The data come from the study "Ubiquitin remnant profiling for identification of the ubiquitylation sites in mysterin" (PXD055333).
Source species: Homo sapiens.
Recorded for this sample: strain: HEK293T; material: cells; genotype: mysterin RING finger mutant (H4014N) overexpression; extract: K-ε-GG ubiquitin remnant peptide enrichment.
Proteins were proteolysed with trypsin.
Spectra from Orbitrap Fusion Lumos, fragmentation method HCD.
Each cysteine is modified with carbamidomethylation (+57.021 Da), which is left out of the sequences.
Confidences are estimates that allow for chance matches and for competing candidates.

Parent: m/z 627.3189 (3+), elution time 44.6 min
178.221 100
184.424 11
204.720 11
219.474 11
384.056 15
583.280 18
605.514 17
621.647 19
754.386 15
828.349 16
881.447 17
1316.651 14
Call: RVDPDVAQHWAK[GG]SEK (about even, 55%)
Measured neutral mass: 1878.935 Da
Fragment matches: 621.647 p-NH3+++, 583.280 b5, 881.447 b8